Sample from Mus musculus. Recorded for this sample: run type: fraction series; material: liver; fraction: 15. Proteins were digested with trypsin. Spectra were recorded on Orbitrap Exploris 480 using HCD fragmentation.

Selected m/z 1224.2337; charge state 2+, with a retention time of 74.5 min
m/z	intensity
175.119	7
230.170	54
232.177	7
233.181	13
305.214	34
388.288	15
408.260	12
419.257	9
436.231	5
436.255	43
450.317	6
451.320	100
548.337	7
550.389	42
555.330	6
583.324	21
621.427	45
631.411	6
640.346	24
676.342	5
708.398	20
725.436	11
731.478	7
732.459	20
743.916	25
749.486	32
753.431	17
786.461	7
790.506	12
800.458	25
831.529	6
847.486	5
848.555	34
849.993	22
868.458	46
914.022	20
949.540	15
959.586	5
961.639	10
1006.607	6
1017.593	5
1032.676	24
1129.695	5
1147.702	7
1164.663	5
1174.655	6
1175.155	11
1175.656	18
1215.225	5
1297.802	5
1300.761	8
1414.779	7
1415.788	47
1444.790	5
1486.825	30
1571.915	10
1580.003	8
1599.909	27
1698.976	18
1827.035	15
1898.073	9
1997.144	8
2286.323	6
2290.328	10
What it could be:
1. (tmtpro)-MFGIDK(tmtpro)DAIVQAVK(tmtpro) (confidence 0.99)
Modifications: a TMTpro tag on the N-terminus, a TMTpro tag on K6 and a TMTpro tag on K14
Protein's organism: Mus musculus
Stretches of unproven order: none
Fragment assignments:
305.214  tag ion
408.260  a1
436.255  b1
451.320  y1
548.337  int DK(tmtpro)
550.389  y2
555.330  a2
583.324  b2
621.427  y3
640.346  b3
708.398  b7++
725.436  a4
731.478  y4-H2O
732.459  y4-NH3
743.916  b8++
749.486  y4
753.431  b4
790.506  y9++
800.458  b9++
831.529  y5-NH3
848.555  y5
849.993  b10++
868.458  b5
914.022  b11++
949.540  b12++
961.639  y6
1006.607  y13++
1032.676  y7
1129.695  y8-H2O
1147.702  y8
1215.225  prec-H2O++
1300.761  b6
1415.788  b7
1486.825  b8
1571.915  a9
1580.003  y9
1599.909  b9
1698.976  b10
1827.035  b11
1898.073  b12
1997.144  b13